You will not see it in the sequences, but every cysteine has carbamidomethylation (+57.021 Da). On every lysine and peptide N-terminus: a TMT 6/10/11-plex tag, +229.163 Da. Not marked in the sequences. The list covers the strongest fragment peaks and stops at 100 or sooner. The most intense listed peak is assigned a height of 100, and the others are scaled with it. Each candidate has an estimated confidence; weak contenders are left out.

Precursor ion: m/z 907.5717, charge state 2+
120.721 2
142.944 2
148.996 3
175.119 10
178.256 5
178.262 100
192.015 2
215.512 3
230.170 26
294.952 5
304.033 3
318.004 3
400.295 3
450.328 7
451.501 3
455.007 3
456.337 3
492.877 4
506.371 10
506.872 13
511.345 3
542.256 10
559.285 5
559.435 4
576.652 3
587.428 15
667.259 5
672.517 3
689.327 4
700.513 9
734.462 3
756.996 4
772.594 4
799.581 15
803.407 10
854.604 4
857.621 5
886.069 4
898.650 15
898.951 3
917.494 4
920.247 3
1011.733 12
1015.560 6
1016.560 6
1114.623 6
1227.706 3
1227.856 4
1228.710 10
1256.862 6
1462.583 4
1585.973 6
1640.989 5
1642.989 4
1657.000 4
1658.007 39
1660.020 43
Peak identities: [(175.119, "y1"), (230.170, "intact tag"), (542.256, "y5-17"), (559.285, "y5"), (559.435, "a1"), (587.428, "b1"), (672.517, "a2"), (689.327, "y6-17"), (700.513, "b2"), (799.581, "b3"), (803.407, "y7"), (898.650, "b4"), (1011.733, "b5"), (1015.560, "y9"), (1016.560, "y9 iso1"), (1114.623, "y10"), (1227.706, "y11")]
Candidate sequences:
* KLVVLPFPGTER (prob. 99%)
Formula: C80[13C]8H146N18[15N]2O20
Theoretical neutral mass: 1813.1231 Da
Error: +3.1 ppm
Matched intensity: 31%
Bond coverage: 7 of 11
Neutral mass: 1813.129 Da
Residues the ladder does not order: P6-F7, P8-E11

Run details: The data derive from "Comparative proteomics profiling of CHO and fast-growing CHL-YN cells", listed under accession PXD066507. Sample organism: Cricetulus griseus. Enzyme: trypsin. The peptide ions were fragmented by HCD; the mass spectrometer was Orbitrap Fusion Lumos.